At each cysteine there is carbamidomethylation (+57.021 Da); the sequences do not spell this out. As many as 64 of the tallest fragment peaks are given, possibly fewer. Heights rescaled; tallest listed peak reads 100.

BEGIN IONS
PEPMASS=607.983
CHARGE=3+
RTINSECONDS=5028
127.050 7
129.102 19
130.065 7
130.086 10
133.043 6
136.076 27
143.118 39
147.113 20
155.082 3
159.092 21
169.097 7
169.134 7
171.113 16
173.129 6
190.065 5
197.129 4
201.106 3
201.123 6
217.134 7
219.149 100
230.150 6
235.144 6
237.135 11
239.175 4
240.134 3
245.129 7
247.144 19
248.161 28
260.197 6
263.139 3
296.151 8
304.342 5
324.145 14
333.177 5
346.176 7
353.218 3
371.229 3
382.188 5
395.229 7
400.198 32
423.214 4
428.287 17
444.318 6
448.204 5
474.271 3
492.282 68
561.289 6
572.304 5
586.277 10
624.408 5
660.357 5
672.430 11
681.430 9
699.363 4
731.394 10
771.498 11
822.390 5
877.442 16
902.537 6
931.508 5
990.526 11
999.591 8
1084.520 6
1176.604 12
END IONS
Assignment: FVYVHWIGDNVPFTK
Confidence: 99%
Next best: none close
Chemical formula: C90H124N20O21
Calculated monoisotopic mass: 1820.9250 Da
Backbone bonds with an ion: 8 of 14
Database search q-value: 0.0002
Neutral mass: 1820.927 Da
Order not shown by the fragments: F1-V2, Y3-H5, G8-V11
Identified fragments: y1 = 147.113, y2 = 248.161, y3 = 395.229, y4 = 492.282, y8 = 877.442, y9 = 990.526, y10 = 1176.604, b2 = 247.144, y1-H2O = 129.102, y1-NH3 = 130.086, y2-H2O = 230.150, y4-H2O = 474.271, a2 = 219.149, internal-IG-CO = 143.118, internal-VP-CO = 169.134, internal-IG = 171.113, internal-VP = 197.129, internal-PF-CO = 217.134, internal-VY-CO = 235.144, internal-VH = 237.135, internal-PF = 245.129, internal-VY = 263.139, internal-HW-CO = 296.151, internal-HW = 324.145, internal-PFT = 346.176, internal-YVH = 400.198, internal-VHW = 423.214, internal-YVHW = 586.277, immonium Y = 136.076, immonium W = 159.092

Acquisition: Digestion protease: trypsin. The spectra were recorded on Q Exactive.